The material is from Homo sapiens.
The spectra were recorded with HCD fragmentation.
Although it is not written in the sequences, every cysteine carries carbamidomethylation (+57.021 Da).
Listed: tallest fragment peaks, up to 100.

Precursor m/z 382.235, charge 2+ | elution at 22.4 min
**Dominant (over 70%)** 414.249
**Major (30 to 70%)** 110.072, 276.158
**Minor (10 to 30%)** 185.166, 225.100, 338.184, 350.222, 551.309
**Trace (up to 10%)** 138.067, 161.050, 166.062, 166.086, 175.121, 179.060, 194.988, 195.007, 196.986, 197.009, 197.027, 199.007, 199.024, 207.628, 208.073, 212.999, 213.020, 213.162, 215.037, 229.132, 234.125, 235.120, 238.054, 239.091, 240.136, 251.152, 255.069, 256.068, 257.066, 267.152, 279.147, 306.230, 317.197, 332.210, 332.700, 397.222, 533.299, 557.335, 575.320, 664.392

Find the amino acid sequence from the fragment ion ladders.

Precursor m/z = 382.235, charge = 2+, neutral mass = 762.455 Da.

y series | from C-terminus | start H2O + H+ (19.018):
y1 175.121: +156.103 = R
y3 317.197: +142.076 = possibly A + A
y4 414.249: +97.052 = P
y5 551.309: +137.060 = H
y6 664.392: +113.083 = L/I
From the last y ion to the whole peptide (MH+): 99.07 = V

b ladder, starting at 1.007 for a proton, read from the N-terminus:
b2 213.162: +212.155 = a gap that fits L/I + V (order open)
b3 350.222: +137.060 = H

Sequence with mass gaps: VLHP(142.076 Da)R. Each L may be isoleucine.

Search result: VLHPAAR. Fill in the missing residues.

Gap 142.076 -> AA (142.074)
Calculated mass 762.450 Da; observed 762.455 Da.

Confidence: 98%
Fragment annotation: [(110.072, "immonium H"), (175.121, "y1"), (185.166, "a2"), (207.628, "y4^2"), (213.162, "b2"), (229.132, "y2-NH3"), (235.120, "internal HP"), (240.136, "internal PAA"), (251.152, "internal LH"), (276.158, "y5^2"), (317.197, "y3"), (332.210, "b3-H2O"), (332.700, "y6^2"), (350.222, "b3"), (397.222, "y4-NH3"), (414.249, "y4"), (551.309, "y5"), (664.392, "y6")]